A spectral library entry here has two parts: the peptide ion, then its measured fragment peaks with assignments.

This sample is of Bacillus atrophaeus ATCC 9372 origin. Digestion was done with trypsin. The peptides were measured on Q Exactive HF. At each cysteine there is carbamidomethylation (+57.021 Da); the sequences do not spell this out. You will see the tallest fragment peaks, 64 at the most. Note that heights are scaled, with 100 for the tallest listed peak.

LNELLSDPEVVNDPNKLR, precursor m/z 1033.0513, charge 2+
* mz:161.711; rel_int:5
* mz:175.118; rel_int:8; ann:y_1
* mz:228.133; rel_int:19; ann:b_2
* mz:303.426; rel_int:5
* mz:340.151; rel_int:8; ann:b_3-NH3
* mz:357.129; rel_int:6
* mz:357.175; rel_int:59; ann:b_3
* mz:425.239; rel_int:10; ann:int(PEVV)
* mz:442.266; rel_int:5; ann:a_4
* mz:453.232; rel_int:16; ann:b_4-NH3
* mz:470.259; rel_int:38; ann:b_4
* mz:529.585; rel_int:4
* mz:538.327; rel_int:7
* mz:555.347; rel_int:8; ann:a_5
* mz:583.342; rel_int:8; ann:b_5
* mz:627.393; rel_int:67; ann:y_5
* mz:640.847; rel_int:20; ann:y_11(2+)
* mz:654.309; rel_int:11; ann:int(PEVVND)
* mz:768.386; rel_int:7; ann:b_7-NH3
* mz:785.398; rel_int:7; ann:b_7
* mz:798.429; rel_int:7; ann:y_14(2+)
* mz:854.948; rel_int:6; ann:y_15(2+)
* mz:855.404; rel_int:14
* mz:856.446; rel_int:14
* mz:955.527; rel_int:13; ann:y_8
* mz:1054.596; rel_int:11; ann:y_9
* mz:1263.628; rel_int:5
* mz:1280.694; rel_int:100; ann:y_11
* mz:1395.699; rel_int:17; ann:y_12
* mz:1482.760; rel_int:28; ann:y_13
* mz:1484.721; rel_int:9
* mz:1595.811; rel_int:14; ann:y_14
Assignment confidence: secure, 99%